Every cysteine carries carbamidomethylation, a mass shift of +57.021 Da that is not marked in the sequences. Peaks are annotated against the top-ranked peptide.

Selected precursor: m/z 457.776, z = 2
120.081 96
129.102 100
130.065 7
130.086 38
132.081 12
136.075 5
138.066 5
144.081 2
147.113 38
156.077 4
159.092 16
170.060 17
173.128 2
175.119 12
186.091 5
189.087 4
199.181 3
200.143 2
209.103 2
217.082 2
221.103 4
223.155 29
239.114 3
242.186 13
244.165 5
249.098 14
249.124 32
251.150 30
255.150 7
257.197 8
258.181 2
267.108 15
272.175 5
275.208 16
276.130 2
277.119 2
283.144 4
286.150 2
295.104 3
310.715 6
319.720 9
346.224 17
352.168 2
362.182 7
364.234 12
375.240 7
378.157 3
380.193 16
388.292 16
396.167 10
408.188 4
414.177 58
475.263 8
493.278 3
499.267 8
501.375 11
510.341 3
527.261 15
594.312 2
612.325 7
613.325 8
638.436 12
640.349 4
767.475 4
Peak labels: 120.08: F immonium, 129.10: y1-H2O+, 130.09: y1-NH3+, 147.11: y1+, 223.16: int(HI-CO), 239.11: int(EH-CO), 242.19: int(IK), 249.10: int(EH-H2O), 249.12: a2+, 251.15: int(HI), 257.20: y2-H2O+, 258.18: y2-NH3+, 267.11: int(EH), 275.21: y2+, 277.12: b2+, 319.72: y5++, 362.18: int(EHI-H2O), 364.23: int(HII), 375.24: y6-H2O++, 380.19: int(EHI), 388.29: y3+, 396.17: b3-H2O+, 414.18: b3+, 493.28: int(EHII), 499.27: a4+, 501.38: y4+, 527.26: b4+, 638.44: y5+, 640.35: b5+, 767.48: y6+
Candidate peptides:
* FEHIIKK - confident, 99%
PTMs: none
Elemental formula: C44H71N11O10
Explained intensity: 77%
Backbone bonds with an ion: 6 of 6
Protein's organism: Treponema denticola
Precursor neutral mass: 913.537 Da
Residues whose order the peaks leave open: none

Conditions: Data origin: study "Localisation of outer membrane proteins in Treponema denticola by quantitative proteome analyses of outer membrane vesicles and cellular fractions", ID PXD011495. The analysed material came from Treponema denticola ATCC 35405. Experimental condition: strain: ATCC 35405. Protein digestion was performed with trypsin. The instrument was Q Exactive.